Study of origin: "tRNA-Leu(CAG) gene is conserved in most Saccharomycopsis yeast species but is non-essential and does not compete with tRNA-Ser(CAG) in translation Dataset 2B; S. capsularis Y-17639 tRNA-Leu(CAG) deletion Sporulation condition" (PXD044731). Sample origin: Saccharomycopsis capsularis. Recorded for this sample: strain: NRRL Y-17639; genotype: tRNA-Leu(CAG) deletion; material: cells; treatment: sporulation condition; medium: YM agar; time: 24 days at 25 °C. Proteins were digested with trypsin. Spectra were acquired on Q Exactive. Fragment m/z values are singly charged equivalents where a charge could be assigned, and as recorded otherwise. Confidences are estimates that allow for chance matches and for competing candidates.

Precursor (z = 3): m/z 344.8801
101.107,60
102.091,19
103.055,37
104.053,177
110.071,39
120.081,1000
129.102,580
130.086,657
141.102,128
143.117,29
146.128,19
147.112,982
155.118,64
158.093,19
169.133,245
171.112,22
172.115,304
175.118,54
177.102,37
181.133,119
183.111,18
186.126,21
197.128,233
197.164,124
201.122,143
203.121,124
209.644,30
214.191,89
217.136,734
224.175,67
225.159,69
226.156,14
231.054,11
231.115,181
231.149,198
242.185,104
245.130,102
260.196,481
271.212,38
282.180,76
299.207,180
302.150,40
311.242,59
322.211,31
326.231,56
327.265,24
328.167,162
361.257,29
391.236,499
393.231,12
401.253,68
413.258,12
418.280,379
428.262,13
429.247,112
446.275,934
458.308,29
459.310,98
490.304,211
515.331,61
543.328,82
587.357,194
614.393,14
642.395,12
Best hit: KIGFPVMIK
Confidence in the match: 0.99
Other possibilities: none close
Modifications: none | Theoretical neutral mass: 1031.6202 Da | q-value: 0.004 | Observed mass: 1031.618 Da
Fragment matches: 101.107 (a1); 104.053 (immonium M); 120.081 (immonium F); 129.102 (y1-H2O); 130.086 (y1-NH3); 141.102 (b3-H2O^2); 143.117 (IG-CO internal); 147.112 (y1); 169.133 (PV-CO internal); 171.112 (IG internal); 197.128 (PV internal); 203.121 (VM-CO internal); 214.191 (a2); 217.136 (MI-CO internal); 224.175 (b2-H2O); 225.159 (b2-NH3); 231.115 (VM internal); 242.185 (b2); 245.130 (MI internal); 260.196 (y2); 271.212 (a3); 282.180 (b3-NH3); 299.207 (b3); 302.150 (GFP internal); 328.167 (PVM internal); 391.236 (y3); 418.280 (a4); 428.262 (b4-H2O); 429.247 (b4-NH3); 446.275 (b4); 490.304 (y4); 515.331 (a5); 543.328 (b5); 587.357 (y5); 642.395 (b6)